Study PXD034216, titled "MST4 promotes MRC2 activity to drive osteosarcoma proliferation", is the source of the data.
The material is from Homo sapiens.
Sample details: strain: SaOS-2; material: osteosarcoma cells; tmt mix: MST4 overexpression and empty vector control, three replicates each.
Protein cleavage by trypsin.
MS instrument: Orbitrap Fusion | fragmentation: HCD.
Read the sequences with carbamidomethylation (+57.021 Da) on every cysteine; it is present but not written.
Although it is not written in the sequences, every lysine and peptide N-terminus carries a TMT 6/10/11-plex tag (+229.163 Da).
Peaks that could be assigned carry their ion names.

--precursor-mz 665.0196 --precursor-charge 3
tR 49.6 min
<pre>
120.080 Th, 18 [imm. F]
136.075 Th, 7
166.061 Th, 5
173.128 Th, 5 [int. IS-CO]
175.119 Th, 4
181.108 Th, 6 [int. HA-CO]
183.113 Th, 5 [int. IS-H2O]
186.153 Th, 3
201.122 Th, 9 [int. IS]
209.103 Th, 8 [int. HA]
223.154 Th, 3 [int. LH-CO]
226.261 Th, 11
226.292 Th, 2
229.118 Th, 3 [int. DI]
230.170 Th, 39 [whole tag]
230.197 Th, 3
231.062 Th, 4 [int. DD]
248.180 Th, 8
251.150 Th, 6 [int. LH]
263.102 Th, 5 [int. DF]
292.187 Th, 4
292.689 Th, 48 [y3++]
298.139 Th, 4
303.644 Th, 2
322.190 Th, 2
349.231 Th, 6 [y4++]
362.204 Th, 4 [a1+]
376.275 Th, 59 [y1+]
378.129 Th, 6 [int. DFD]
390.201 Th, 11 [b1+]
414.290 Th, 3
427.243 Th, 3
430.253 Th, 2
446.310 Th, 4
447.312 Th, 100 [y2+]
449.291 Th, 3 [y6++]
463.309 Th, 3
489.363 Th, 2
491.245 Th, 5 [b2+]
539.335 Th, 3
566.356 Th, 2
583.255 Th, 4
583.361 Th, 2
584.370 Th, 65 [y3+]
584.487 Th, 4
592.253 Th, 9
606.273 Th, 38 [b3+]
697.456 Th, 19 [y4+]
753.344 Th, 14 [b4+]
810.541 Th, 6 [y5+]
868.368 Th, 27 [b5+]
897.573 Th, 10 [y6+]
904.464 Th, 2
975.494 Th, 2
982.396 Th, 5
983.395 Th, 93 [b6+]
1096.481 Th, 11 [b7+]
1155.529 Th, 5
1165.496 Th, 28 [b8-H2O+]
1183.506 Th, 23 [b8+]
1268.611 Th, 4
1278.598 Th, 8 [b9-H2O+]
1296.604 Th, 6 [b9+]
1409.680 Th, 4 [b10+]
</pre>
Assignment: CTDFDDISLLHAK
Confidence in the match: 99%
Calculated monoisotopic mass: 1992.0392 Da
Precursor mass error: -1.1 ppm
Cleavages seen: 12 of 12
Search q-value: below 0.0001
Taxon: Homo sapiens